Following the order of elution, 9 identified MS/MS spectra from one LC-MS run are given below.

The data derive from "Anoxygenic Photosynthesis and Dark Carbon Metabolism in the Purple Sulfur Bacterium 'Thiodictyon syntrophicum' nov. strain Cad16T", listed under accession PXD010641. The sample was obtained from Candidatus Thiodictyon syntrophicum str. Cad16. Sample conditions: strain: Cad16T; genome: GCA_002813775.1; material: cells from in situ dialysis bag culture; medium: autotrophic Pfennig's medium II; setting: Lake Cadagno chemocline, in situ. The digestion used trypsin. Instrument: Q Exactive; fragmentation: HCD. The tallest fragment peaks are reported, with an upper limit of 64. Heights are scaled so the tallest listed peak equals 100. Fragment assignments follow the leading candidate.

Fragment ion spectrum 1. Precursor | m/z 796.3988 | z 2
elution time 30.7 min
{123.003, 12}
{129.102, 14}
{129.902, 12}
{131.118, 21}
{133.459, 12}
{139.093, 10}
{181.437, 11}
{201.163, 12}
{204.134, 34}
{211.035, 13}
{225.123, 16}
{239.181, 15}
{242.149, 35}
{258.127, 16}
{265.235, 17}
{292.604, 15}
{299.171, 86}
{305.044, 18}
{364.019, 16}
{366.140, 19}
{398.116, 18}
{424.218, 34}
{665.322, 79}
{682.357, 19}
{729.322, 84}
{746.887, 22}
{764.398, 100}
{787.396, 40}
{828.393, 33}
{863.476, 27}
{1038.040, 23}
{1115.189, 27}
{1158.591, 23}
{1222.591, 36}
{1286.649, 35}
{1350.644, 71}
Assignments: 129.102 -> y1-H2O | 204.134 -> y2 | 225.123 -> b2-NH3 | 242.149 -> b2 | 299.171 -> b3 | 424.218 -> y4 | 665.322 -> y7-CH4SO | 729.322 -> y7 | 764.398 -> b8 | 787.396 -> prec-H2O^2 | 828.393 -> y8 | 863.476 -> b9 | 1158.591 -> y12-CH4SO | 1222.591 -> y12 | 1286.649 -> y14-CH4SO | 1350.644 -> y14
Possible identities: {"LQGASGIHVGTM(ox)GYGK": "90%"}
Error: +0.4 ppm
Intensity explained: 70%
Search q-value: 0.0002
Taxon: Candidatus Thiodictyon

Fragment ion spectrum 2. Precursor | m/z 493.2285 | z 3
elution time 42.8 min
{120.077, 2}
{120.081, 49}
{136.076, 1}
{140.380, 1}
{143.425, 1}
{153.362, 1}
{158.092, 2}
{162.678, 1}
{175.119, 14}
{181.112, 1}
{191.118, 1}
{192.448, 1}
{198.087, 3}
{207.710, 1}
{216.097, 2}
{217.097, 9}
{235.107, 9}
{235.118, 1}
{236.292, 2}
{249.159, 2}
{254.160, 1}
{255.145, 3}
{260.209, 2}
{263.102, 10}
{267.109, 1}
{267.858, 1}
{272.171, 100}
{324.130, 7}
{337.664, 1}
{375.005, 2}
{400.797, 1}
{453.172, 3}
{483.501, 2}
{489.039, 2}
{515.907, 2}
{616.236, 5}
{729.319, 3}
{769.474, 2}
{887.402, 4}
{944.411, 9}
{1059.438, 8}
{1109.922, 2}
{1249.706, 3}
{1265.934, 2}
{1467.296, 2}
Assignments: 120.081 -> Imm-F | 136.076 -> Imm-Y | 158.092 -> y1-NH3 | 175.119 -> y1 | 198.087 -> internal GSA-H2O | 216.097 -> internal GSA | 235.107 -> a2 | 254.160 -> y2-H2O | 255.145 -> y2-NH3 | 263.102 -> b2 | 267.109 -> internal EH | 272.171 -> y2 | 324.130 -> internal HAD | 453.172 -> internal EHAD | 887.402 -> y7
Possible identities: {"FDGSALYEHADPR": "90%"}
Error: +0.2 ppm
Intensity explained: 74%
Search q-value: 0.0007
Taxon: Candidatus Thiodictyon

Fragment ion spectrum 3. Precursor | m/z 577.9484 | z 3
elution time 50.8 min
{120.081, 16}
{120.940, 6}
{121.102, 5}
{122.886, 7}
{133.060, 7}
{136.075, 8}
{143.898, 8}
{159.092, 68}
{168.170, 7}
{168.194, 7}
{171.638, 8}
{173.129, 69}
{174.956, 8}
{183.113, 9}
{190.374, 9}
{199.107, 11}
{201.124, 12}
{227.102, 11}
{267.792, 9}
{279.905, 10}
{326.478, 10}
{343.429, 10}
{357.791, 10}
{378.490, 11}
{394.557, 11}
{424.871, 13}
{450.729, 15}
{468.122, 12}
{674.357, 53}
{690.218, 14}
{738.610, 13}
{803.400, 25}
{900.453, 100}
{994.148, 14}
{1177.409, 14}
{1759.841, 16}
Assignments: 159.092 -> Imm-W | 173.129 -> a2 | 183.113 -> b2-H2O | 199.107 -> internal PE-CO | 201.124 -> b2 | 227.102 -> internal PE | 450.729 -> y8^2 | 674.357 -> y6 | 803.400 -> y7 | 900.453 -> y8
Possible identities: {"SIGGETTWPEATNVNR": "90%"}
Error: +0.6 ppm
Intensity explained: 59%
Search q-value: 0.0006
Taxon: Candidatus Thiodictyon

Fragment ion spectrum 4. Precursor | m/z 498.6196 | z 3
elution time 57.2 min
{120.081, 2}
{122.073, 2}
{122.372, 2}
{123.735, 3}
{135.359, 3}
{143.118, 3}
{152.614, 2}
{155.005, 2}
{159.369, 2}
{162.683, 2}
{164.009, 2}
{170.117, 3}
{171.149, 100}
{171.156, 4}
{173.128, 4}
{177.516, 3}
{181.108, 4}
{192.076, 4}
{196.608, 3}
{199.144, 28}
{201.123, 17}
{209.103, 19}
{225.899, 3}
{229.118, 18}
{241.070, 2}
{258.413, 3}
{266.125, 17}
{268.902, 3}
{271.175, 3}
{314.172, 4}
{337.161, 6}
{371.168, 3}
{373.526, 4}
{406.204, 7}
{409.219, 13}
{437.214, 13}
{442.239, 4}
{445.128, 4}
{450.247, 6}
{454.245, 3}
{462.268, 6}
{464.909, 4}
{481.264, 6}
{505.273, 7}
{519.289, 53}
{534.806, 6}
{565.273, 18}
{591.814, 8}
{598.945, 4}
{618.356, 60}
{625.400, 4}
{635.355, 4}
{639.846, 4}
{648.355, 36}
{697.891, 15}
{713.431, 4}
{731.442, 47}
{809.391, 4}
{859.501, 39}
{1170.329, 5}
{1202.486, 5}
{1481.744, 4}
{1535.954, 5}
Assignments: 171.149 -> a2 | 181.108 -> internal AH-CO | 199.144 -> b2 | 201.123 -> internal DL-CO | 209.103 -> internal AH | 229.118 -> internal DL | 266.125 -> internal HQ | 271.175 -> y2-NH3 | 314.172 -> b3 | 337.161 -> internal AHQ | 437.214 -> internal DLAH | 450.247 -> internal LAHQ | 462.268 -> y4 | 519.289 -> y5 | 618.356 -> y6 | 635.355 -> b6 | 639.846 -> y12-NH3^2 | 648.355 -> y12^2 | 697.891 -> y13^2 | 713.431 -> y7-H2O | 731.442 -> y7 | 859.501 -> y8
Possible identities: {"VVDLAHQIVGSSRI": "99%"}
Error: +0.5 ppm
Intensity explained: 74%
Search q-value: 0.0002
Taxon: Candidatus Thiodictyon

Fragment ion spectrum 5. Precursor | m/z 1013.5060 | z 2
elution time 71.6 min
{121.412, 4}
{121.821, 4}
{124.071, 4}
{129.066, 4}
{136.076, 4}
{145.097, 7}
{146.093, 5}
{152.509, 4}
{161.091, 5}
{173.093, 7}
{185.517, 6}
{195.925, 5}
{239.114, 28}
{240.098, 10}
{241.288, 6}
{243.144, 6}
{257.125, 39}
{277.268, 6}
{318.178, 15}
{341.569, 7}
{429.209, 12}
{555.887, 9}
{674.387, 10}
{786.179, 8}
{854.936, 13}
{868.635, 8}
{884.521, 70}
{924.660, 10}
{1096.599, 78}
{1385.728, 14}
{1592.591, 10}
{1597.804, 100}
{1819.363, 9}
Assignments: 145.097 -> a2 | 173.093 -> b2 | 257.125 -> internal QQ | 429.209 -> b4 | 674.387 -> y6 | 884.521 -> y8 | 1096.599 -> y10 | 1385.728 -> y13 | 1597.804 -> y15
Possible identities: {"TAQQPDSTTPDPLSADLLR": "90%"}
Error: -2.0 ppm
Intensity explained: 64%
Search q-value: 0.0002
Taxon: Candidatus Thiodictyon

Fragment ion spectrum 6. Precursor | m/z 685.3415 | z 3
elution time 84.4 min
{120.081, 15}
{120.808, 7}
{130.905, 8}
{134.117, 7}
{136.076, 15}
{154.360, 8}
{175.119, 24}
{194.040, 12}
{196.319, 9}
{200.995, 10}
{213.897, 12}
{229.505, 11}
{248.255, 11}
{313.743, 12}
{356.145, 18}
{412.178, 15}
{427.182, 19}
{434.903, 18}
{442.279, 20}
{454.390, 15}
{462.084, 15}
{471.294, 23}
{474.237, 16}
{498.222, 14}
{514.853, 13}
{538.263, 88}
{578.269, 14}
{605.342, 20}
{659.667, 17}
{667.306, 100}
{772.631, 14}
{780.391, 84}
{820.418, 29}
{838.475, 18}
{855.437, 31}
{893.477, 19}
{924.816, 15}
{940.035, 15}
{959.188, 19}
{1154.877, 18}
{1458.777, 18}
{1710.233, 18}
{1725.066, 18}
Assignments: 120.081 -> Imm-F | 136.076 -> Imm-Y | 175.119 -> y1 | 474.237 -> b5-H2O | 538.263 -> y4 | 667.306 -> y5 | 780.391 -> y6 | 893.477 -> y7
Possible identities: {"LGTGYPGTPSTEILETFDR": "90%"}
Error: +1.1 ppm
Intensity explained: 40%
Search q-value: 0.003
Taxon: Candidatus Thiodictyon

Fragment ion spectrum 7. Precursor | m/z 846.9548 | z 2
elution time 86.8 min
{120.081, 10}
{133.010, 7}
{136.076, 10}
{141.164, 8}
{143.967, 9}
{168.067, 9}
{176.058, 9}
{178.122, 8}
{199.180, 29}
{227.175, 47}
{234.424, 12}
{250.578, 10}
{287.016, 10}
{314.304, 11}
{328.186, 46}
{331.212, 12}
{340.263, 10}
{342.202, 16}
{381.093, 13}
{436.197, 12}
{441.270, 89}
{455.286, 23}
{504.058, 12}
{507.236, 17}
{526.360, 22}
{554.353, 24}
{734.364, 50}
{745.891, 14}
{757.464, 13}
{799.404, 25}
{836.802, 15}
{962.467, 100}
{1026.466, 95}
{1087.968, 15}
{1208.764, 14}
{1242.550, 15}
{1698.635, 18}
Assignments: 136.076 -> Imm-Y | 199.180 -> a2 | 227.175 -> b2 | 328.186 -> internal IVD | 342.202 -> internal DLI | 436.197 -> y3 | 441.270 -> b4 | 507.236 -> y4 | 526.360 -> a5 | 554.353 -> b5 | 734.364 -> y7 | 799.404 -> y8-CH4SO | 962.467 -> y9-CH4SO | 1026.466 -> y9
Possible identities: {"LIVDLIYEGGIANM(ox)R": "99%"}
Error: +2.0 ppm
Intensity explained: 68%
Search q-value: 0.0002
Taxon: Candidatus Thiodictyon

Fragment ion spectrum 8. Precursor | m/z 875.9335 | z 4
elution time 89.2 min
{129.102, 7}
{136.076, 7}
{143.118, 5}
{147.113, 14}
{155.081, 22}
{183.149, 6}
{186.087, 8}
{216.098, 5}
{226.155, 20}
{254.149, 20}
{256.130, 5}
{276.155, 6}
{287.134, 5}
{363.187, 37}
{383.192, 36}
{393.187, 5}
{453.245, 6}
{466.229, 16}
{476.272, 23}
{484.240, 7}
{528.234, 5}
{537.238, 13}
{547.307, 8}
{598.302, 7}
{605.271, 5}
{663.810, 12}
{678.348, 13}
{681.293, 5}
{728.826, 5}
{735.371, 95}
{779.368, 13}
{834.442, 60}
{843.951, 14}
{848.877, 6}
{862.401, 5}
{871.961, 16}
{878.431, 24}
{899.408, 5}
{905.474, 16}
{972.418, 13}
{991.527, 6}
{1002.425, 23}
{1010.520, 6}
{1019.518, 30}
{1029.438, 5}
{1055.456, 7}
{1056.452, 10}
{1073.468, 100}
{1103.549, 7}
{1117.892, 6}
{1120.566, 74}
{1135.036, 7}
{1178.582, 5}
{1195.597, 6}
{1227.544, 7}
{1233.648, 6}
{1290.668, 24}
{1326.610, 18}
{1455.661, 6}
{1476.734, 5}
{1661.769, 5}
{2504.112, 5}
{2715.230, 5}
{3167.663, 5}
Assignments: 129.102 -> y1-H2O | 136.076 -> Imm-Y | 147.113 -> y1 | 155.081 -> internal PG | 186.087 -> internal GQ | 216.098 -> internal TN | 254.149 -> internal PGV | 256.130 -> b3 | 276.155 -> y2 | 287.134 -> internal TNA | 363.187 -> y3 | 383.192 -> internal PGVE | 393.187 -> b4 | 453.245 -> y9^2 | 476.272 -> y4 | 484.240 -> internal PGVET | 528.234 -> b10-H2O^2 | 537.238 -> b10^2 | 547.307 -> y5 | 605.271 -> b12-H2O^2 | 663.810 -> b13^2 | 678.348 -> y6 | 735.371 -> y7 | 834.442 -> y8 | 871.961 -> y18^2 | 899.408 -> b18-H2O^2 | 905.474 -> y9 | 1002.425 -> b9 | 1019.518 -> y10 | 1055.456 -> b10-H2O | 1073.468 -> b10 | 1103.549 -> y11-NH3 | 1120.566 -> y11 | 1227.544 -> b12 | 1233.648 -> y12 | 1290.668 -> y13 | 1326.610 -> b13 | 1455.661 -> b14
Possible identities: {"TPGHPEYGYAPGVETTTGPLGQGITNAVGMALSEK": "99%"}
Error: +3.4 ppm
Intensity explained: 78%
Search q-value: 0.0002
Taxon: Candidatus Thiodictyon

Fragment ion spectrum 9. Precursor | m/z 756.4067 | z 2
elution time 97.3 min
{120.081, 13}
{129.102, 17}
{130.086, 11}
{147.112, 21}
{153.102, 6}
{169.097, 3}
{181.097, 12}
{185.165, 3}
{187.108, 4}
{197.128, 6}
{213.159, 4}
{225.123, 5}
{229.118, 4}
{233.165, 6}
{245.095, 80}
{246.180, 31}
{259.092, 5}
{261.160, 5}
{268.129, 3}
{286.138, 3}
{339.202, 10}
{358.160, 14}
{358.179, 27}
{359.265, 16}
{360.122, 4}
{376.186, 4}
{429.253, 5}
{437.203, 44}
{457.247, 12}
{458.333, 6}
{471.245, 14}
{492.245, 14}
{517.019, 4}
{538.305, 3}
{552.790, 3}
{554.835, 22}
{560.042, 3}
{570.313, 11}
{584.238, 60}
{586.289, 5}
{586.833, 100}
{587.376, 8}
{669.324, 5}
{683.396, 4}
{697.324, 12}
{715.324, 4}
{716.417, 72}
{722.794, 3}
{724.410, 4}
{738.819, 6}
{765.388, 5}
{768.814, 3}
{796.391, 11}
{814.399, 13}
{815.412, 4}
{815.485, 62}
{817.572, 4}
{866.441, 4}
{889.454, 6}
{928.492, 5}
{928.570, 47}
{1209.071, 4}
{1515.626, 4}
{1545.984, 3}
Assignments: 129.102 -> y1-H2O | 130.086 -> y1-NH3 | 147.112 -> y1 | 185.165 -> internal LV-CO | 197.128 -> a2 | 213.159 -> internal LV | 225.123 -> b2 | 229.118 -> internal LD | 245.095 -> internal PM(ox) | 246.180 -> y2 | 259.092 -> internal EE | 358.160 -> internal VEE | 358.179 -> internal PM(ox)L | 359.265 -> y3 | 360.122 -> internal DPM(ox) | 437.203 -> b4 | 457.247 -> internal PM(ox)LV | 458.333 -> y4 | 471.245 -> internal LVEE | 538.305 -> y9^2 | 554.835 -> y10-CH4SO^2 | 584.238 -> b5 | 586.289 -> internal PM(ox)LVE | 586.833 -> y10^2 | 587.376 -> y5 | 669.324 -> a6 | 697.324 -> b6 | 716.417 -> y6 | 724.410 -> prec-CH4SO^2 | 796.391 -> b7 | 815.485 -> y7 | 928.570 -> y8
Possible identities: {"(pyro)-QLDPM(ox)LVEEVIVK": "99%"}
Error: +2.4 ppm
Intensity explained: 80%
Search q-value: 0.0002